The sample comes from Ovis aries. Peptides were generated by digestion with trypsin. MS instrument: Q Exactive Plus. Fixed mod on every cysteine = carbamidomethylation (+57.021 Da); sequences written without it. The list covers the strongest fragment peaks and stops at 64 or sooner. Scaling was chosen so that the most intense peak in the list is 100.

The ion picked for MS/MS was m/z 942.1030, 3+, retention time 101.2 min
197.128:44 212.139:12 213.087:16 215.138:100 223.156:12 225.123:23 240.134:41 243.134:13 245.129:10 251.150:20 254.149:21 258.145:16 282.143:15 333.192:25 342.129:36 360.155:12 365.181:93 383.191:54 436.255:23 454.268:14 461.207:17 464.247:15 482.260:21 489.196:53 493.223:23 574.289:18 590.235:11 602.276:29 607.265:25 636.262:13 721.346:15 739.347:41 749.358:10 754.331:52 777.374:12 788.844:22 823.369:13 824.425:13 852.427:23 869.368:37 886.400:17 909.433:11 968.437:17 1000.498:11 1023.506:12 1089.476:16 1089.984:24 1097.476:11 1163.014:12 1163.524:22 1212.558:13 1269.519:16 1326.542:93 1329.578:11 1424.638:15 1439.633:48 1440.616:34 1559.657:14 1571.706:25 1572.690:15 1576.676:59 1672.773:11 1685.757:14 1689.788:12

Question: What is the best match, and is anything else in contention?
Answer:
1) EIGTVFPDEFIHLGGDEVDFNCWK, 99%

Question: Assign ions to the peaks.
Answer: y2 (333.192); y3 (493.223); y4 (607.265); y5 (754.331); y6 (869.368); y7 (968.437); y8 (1097.476); y10 (1269.519); y11 (1326.542); y12 (1439.633); y13 (1576.676); y13++ (788.844); y14 (1689.788); y18++ (1089.476); y19++ (1163.014); y20++ (1212.558); b2 (243.134); y4-NH3 (590.235); y13-NH3 (1559.657); y14-NH3 (1672.773); b2-H2O (225.123); b3-H2O (282.143); b4-H2O (383.191); b5-H2O (482.260); a2 (215.138); int PD (213.087); int IH-CO (223.156); int GTV-H2O (240.134); int FP (245.129); int IH (251.150); int GTV (258.145); int PDE (342.129); int FPD (360.155); int FPDE (489.196); y18++ 13C (1089.984); y19++ 13C (1163.524)

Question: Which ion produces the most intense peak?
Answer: At m/z 215.138 the ion is a2, which denotes the first 2 residues (EI), charge 1+, minus CO.

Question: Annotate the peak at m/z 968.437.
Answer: Identity of m/z 968.437: y7 - the last 7 residues (VDFNCWK), charge 1+.